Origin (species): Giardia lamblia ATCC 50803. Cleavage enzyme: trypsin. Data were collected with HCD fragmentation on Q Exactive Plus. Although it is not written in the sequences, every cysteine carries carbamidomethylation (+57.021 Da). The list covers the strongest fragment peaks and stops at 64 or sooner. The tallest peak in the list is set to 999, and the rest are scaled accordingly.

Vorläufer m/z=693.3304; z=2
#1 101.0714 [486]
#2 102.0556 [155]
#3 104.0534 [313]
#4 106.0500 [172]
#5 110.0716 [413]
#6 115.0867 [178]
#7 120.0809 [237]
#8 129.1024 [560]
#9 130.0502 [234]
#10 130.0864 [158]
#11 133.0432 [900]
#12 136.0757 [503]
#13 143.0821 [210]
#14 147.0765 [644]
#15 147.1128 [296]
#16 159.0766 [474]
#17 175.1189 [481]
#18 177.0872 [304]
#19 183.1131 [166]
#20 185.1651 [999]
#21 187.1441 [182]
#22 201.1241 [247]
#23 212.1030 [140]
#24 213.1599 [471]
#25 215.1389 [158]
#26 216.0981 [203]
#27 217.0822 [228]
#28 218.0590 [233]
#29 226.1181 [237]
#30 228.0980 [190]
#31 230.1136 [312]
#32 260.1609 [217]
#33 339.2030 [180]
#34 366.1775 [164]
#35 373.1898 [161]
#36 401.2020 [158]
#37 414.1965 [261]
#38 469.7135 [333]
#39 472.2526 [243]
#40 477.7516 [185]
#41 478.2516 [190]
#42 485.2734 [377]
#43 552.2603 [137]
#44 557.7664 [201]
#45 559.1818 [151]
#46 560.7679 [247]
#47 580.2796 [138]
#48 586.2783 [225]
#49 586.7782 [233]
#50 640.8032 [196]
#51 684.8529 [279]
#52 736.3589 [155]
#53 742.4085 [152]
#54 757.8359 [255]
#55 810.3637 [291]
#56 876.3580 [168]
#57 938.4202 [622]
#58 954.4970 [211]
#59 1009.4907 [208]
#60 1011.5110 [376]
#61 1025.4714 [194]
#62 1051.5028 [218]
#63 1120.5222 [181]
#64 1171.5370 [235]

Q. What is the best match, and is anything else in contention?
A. {"VEHVDTEQLSAAS": "very high"}

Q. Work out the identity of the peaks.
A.
* 101.0714 = Q immonium
* 102.0556 = E immonium
* 106.0500 = y1
* 110.0716 = H immonium
* 159.0766 = y2-H2O
* 177.0872 = y2
* 201.1241 = a2
* 230.1136 = y3-H2O
* 366.1775 = b3
* 469.7135 = b8++
* 560.7679 = b10-H2O++
* 580.2796 = b5
* 640.8032 = b12++
* 810.3637 = b7
* 938.4202 = b8
* 1051.5028 = b9
* 1120.5222 = b10-H2O